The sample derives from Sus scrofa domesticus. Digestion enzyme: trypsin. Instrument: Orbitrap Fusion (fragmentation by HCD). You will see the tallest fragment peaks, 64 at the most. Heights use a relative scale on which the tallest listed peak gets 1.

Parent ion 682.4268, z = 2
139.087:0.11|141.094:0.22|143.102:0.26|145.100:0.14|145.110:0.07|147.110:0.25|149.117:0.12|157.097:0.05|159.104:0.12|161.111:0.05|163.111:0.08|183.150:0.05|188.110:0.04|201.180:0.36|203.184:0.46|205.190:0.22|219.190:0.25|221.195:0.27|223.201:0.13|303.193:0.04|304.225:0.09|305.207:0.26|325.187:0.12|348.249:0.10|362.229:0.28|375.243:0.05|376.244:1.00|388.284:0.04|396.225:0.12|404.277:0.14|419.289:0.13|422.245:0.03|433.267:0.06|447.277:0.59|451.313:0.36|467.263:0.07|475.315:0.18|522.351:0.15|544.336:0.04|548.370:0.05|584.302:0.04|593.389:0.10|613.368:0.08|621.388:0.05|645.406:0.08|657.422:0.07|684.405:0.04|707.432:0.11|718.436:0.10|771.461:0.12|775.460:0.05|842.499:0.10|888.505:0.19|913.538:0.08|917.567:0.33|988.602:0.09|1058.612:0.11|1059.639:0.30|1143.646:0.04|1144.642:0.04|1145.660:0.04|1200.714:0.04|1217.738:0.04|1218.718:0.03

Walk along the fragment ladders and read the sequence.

The neutral mass calculated from the precursor m/z 682.4268 and charge 2+ is 1362.839 Da.

Beginning at water plus a proton (19.018), read the y ions from the C-terminus:
y1 451.313: +432.295 = K(+304.21)
y2 522.351: +71.038 = A
y3 593.389: +71.038 = A
y4 707.432: +114.043 = N
y6 917.567: +210.135 = a gap that could be L/I + P
y7 988.602: +71.035 = A
Spacing between the final y ion and MH+: 375.24 = A with the terminal +304.21

With a proton (1.007) as the starting point, the b ladder from the N-terminus reads:
b1 376.244: +375.237 = A with the terminal +304.21
b3 544.336: +168.092 = a gap that could be A + P
b4 657.422: +113.086 = L/I
b5 771.461: +114.039 = N
b6 842.499: +71.038 = A
b7 913.538: +71.039 = A
From the last b ion up to MH+ less water: 432.30 = K(+304.21)

Given the precursor mass, the b ion at 544.336 and the y ion at 917.567 break bonds that are 97.05 apart: P

Peptide: [iTRAQ8plex]-AAPLNAAK[iTRAQ8plex] | calculated mass: 1362.844 Da. Note that the steps do not separate L from I.

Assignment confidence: 0.99
Peak identities: 325.187 = int PLN, 348.249 = a1, 376.244 = b1, 396.225 = int APLN, 419.289 = a2, 451.313 = y1, 522.351 = y2, 544.336 = b3, 593.389 = y3, 657.422 = b4, 707.432 = y4, 771.461 = b5, 842.499 = b6, 913.538 = b7, 917.567 = y6, 988.602 = y7